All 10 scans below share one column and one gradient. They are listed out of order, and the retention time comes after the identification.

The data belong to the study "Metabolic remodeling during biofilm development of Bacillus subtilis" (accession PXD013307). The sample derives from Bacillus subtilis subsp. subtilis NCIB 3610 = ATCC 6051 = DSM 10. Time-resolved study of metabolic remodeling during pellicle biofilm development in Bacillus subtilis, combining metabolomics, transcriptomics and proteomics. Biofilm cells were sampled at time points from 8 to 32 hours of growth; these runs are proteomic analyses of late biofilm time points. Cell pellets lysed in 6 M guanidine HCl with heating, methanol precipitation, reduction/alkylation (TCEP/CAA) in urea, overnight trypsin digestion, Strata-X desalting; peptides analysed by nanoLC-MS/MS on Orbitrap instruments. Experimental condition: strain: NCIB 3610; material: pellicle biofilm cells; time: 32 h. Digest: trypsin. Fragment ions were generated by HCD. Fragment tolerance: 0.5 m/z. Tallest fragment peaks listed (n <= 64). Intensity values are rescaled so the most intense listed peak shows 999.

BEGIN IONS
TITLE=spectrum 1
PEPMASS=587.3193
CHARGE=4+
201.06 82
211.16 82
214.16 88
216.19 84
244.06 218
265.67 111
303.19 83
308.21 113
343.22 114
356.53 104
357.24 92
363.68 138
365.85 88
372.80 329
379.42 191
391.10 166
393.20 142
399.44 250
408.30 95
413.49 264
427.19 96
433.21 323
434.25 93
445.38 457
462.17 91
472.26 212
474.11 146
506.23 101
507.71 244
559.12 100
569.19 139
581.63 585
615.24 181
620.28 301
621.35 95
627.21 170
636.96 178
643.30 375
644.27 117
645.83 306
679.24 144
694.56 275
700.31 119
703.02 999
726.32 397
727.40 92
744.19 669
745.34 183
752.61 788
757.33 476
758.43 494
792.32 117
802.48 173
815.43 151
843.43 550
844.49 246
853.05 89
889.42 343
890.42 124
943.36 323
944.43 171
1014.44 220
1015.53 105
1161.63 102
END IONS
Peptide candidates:
1) YRLPITVVNEFAWHNLFAR (99%)
Fragment assignments:
ion	m/z
b4++	265.67
b6++	372.80
y3	393.20
b3	433.21
b3 isotope	434.25
y7++ or b8++	472.26
y4	506.23
y8++	507.71
y9++	581.63
y5	620.28
y5 isotope	621.35
b5	643.30
b5 isotope	644.27
y10++	645.83
y11++	703.02
b6-H2O	726.32
b6-H2O isotope	727.40
y12++	752.61
y6	757.33
a7	815.43
b7	843.43
b7 isotope	844.49
y7	943.36
y7 isotope	944.43
y8	1014.44
y8 isotope	1015.53
y9	1161.63
RT (min): 59.3

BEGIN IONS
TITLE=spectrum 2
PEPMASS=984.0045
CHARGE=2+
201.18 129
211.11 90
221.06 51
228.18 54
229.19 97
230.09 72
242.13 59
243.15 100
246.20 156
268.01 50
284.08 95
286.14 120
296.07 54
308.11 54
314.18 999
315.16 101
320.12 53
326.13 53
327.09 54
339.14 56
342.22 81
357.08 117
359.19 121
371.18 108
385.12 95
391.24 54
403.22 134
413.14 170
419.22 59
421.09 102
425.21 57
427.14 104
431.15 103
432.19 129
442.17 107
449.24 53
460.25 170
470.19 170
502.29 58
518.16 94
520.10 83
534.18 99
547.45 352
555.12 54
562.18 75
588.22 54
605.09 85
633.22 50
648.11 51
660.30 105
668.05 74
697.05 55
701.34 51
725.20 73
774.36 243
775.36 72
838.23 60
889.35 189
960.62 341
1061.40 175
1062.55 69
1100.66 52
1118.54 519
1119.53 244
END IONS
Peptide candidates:
1) AIEVGYSEGTADNLSTLVK (99%)
Fragment assignments:
ion	m/z
y2-H2O	228.18
y2-NH3	229.19
y2	246.20
a3	286.14
b3-H2O	296.07
b3	314.18
y3-NH3	342.22
y3	359.19
a4	385.12
b4	413.14
a5 or y4-H2O	442.17
y4	460.25
b5	470.19
y5	547.45
b6	633.22
y6	660.30
y13++	668.05
y7	774.36
y7 isotope	775.36
y8	889.35
y9	960.62
y10	1061.40
y10 isotope	1062.55
y11-H2O	1100.66
y11	1118.54
y11 isotope	1119.53
RT (min): 45.4

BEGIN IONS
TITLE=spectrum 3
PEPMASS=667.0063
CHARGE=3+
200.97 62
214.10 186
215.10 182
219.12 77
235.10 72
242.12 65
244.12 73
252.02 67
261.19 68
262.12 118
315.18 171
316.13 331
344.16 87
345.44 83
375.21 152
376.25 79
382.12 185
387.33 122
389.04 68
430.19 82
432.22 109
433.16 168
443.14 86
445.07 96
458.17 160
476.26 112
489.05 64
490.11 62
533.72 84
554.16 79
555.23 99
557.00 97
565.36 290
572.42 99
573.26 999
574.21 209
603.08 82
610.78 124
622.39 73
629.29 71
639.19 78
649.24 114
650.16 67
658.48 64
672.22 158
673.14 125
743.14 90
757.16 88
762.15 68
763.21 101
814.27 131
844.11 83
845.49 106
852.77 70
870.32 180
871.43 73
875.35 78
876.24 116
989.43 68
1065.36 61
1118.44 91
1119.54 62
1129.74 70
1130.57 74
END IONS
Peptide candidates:
1) NVTQGEQIPAM[Oxidation]AAVPPTMK (99%)
Fragment assignments:
ion	m/z
b2	214.10
b3	315.18
b4	443.14
y4-H2O	458.17
y4	476.26
y5-H2O	555.23
y11++	565.36
y5	573.26
y5 isotope	574.21
b6	629.29
y6	672.22
y7	743.14
b7	757.16
y8	814.27
b8	870.32
b8 isotope	871.43
RT (min): 36.3

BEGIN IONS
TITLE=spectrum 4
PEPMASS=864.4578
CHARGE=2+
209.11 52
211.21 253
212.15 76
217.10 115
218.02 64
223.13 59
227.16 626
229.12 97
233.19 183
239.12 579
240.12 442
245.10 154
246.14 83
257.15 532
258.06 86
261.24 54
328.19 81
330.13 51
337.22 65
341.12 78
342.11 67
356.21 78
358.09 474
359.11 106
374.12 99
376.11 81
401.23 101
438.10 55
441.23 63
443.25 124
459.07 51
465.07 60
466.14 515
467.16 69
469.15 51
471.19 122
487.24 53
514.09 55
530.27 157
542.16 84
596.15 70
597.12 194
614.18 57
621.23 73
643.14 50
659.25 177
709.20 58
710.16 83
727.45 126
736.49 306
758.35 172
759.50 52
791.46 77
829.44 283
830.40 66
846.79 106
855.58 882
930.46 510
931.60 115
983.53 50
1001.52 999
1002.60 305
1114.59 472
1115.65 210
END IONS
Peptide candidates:
1) QQPEMIATAVEELLR (99%)
Fragment assignments:
ion	m/z
a2	229.12
b2-H2O	239.12
b2	257.15
b3-NH3	337.22
y3	401.23
b4-H2O	465.07
b4-NH3	466.14
b4-NH3 isotope	467.16
y4	530.27
b5-H2O	596.15
b5-NH3	597.12
b5	614.18
y5	659.25
b6-H2O	709.20
b6-NH3	710.16
y13-H2O++ or b6	727.45
y13++	736.49
y6	758.35
y6 isotope	759.50
y7	829.44
y7 isotope	830.40
precursor-H2O++	855.58
y8	930.46
y8 isotope	931.60
y9-H2O	983.53
y9	1001.52
y9 isotope	1002.60
y10	1114.59
y10 isotope	1115.65
RT (min): 64.9

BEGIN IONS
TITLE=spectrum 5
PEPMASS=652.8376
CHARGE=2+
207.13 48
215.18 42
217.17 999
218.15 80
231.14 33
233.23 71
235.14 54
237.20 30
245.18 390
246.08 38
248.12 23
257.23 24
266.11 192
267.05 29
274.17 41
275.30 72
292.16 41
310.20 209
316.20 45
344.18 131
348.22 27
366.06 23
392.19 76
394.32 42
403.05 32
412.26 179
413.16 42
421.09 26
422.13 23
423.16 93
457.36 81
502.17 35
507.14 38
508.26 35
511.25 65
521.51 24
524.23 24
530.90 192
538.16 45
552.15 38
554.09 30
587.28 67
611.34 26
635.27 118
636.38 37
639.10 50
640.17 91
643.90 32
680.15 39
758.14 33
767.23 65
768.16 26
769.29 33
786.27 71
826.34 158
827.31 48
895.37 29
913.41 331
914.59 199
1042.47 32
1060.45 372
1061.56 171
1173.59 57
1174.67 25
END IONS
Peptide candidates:
1) MLFSGEEVHKK (99%)
Fragment assignments:
ion	m/z
a2	217.17
b2	245.18
y2-H2O	257.23
y2	275.30
b3	392.19
y3	412.26
y3 isotope	413.16
y8++	457.36
y4	511.25
y9++	530.90
y10++	587.28
y5	640.17
precursor-H2O++	643.90
y6	769.29
y7	826.34
y7 isotope	827.31
y8-H2O	895.37
y8	913.41
y8 isotope	914.59
y9-H2O	1042.47
y9	1060.45
y9 isotope	1061.56
y10	1173.59
y10 isotope	1174.67
RT (min): 23.7

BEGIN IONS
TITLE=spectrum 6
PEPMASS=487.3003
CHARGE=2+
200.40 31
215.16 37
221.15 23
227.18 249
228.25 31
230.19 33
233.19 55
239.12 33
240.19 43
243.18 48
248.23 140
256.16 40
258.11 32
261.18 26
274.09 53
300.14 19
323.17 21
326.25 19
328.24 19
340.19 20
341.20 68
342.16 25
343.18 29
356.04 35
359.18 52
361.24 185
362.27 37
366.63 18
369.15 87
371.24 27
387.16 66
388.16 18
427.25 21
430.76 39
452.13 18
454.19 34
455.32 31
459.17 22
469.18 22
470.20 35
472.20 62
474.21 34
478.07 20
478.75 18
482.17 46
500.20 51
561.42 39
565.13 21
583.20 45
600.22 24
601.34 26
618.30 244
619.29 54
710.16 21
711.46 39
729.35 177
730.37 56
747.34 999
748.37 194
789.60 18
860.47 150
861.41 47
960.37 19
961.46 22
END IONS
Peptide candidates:
1) LIEGSLLTK (99%)
Fragment assignments:
ion	m/z
b2	227.18
y2-H2O	230.19
y2	248.23
y3-H2O	343.18
y3	361.24
y3 isotope	362.27
y8++	430.76
a5	472.20
y4	474.21
b5-H2O	482.17
b5	500.20
y5	561.42
y6-NH3	601.34
y6	618.30
y6 isotope	619.29
y7-H2O	729.35
y7	747.34
y7 isotope	748.37
y8	860.47
y8 isotope	861.41
RT (min): 35.9

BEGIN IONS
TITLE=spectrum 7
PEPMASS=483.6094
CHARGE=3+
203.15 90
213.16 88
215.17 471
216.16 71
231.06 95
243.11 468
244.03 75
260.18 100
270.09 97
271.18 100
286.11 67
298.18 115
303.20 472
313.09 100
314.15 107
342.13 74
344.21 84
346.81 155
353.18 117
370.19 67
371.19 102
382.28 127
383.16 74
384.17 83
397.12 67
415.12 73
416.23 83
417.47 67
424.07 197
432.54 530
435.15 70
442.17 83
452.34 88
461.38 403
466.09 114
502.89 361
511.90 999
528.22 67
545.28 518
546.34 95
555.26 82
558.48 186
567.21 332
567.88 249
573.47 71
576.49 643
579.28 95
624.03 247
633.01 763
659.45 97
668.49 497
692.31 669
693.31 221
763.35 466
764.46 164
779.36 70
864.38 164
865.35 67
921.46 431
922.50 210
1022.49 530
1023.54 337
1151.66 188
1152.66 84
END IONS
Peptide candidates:
1) LALETGTAFIEKR (99%)
Fragment assignments:
ion	m/z
a3	270.09
y2-NH3	286.11
b3	298.18
y2	303.20
y5++	346.81
b8-H2O++	370.19
y6++	382.28
y3-NH3	415.12
y7++	432.54
y8++	461.38
y9++	511.90
y4	545.28
y4 isotope	546.34
b6-H2O or y10-H2O++	567.21
y10++	576.49
y11-H2O++	624.03
y11++	633.01
y12-H2O++	659.45
y12++	668.49
y5	692.31
y5 isotope	693.31
y6	763.35
y6 isotope	764.46
y7	864.38
y7 isotope	865.35
y8	921.46
y8 isotope	922.50
y9	1022.49
y9 isotope	1023.54
y10	1151.66
y10 isotope	1152.66
RT (min): 38.3

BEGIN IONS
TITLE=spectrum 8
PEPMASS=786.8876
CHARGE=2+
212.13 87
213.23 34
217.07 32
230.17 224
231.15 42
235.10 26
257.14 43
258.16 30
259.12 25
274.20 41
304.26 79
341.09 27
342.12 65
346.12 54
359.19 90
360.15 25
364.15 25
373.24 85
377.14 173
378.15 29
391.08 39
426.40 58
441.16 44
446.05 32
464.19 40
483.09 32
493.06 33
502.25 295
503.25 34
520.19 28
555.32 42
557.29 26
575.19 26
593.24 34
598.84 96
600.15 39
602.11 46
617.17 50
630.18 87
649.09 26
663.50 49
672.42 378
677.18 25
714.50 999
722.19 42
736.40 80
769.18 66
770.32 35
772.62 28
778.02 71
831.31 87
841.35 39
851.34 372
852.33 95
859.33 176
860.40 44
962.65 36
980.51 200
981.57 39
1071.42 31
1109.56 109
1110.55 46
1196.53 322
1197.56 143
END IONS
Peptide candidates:
1) TKFSEEHPDEVVR (99%)
Fragment assignments:
ion	m/z
b2-H2O	212.13
b2	230.17
y2-NH3	257.14
y2	274.20
b3-H2O	359.19
y3	373.24
b3	377.14
b3 isotope	378.15
b4	464.19
y4	502.25
y4 isotope	503.25
y9++	555.32
b5-H2O	575.19
b5	593.24
y10++	598.84
y5	617.17
y11++	672.42
y6	714.50
b6	722.19
y12++	736.40
a7	831.31
b7-H2O	841.35
y7	851.34
y7 isotope	852.33
b7	859.33
b7 isotope	860.40
y8	980.51
y8 isotope	981.57
b9	1071.42
y9	1109.56
y9 isotope	1110.55
y10	1196.53
y10 isotope	1197.56
RT (min): 21.9

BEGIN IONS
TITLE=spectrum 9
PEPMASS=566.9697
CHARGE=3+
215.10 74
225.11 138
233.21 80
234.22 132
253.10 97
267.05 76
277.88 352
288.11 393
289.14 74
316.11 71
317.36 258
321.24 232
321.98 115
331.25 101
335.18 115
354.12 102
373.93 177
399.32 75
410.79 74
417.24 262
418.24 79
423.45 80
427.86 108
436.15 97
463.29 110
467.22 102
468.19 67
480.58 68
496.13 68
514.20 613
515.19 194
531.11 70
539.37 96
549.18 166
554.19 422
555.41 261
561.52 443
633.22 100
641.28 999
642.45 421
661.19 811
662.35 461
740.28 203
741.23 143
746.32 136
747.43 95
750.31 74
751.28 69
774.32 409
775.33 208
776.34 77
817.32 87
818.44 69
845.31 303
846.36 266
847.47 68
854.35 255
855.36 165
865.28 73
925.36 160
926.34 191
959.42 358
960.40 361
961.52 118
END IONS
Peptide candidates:
1) LREDFIANVSHELR (99%)
Fragment assignments:
ion	m/z
b2-NH3	253.10
y2	288.11
y5++	321.24
b5++	331.25
y3	417.24
y3 isotope	418.24
y7++	427.86
y8++	463.29
b4-H2O	496.13
b4	514.20
b4 isotope	515.19
y4	554.19
y5	641.28
y5 isotope	642.45
b5	661.19
b5 isotope	662.35
y6	740.28
a6	746.32
b6	774.32
b6 isotope	775.33
b7	845.31
y7	854.35
y7 isotope	855.36
y8	925.36
b8	959.42
RT (min): 39.6

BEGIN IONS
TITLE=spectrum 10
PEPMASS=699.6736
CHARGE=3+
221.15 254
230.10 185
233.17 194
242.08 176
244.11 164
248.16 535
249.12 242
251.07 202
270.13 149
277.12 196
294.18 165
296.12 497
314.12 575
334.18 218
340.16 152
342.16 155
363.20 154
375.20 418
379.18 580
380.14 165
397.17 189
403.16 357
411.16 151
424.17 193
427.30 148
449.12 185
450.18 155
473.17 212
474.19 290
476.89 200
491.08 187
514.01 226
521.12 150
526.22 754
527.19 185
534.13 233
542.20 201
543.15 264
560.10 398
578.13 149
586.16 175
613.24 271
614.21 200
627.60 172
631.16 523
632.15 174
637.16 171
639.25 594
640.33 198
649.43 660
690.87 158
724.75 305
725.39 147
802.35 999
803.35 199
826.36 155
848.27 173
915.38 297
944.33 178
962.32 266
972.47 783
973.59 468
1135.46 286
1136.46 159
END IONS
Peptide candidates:
1) QAGYASAPTDYGLYLFMTK (99%)
Fragment assignments:
ion	m/z
y2-H2O	230.10
y2	248.16
y3	379.18
y3 isotope	380.14
b9++	424.17
b5-NH3	474.19
b5	491.08
y4	526.22
y4 isotope	527.19
b6	578.13
y5	639.25
y5 isotope	640.33
y12++	724.75
y6	802.35
y6 isotope	803.35
y7	915.38
b10-H2O	944.33
b10	962.32
y8	972.47
y8 isotope	973.59
y9	1135.46
y9 isotope	1136.46
RT (min): 57.6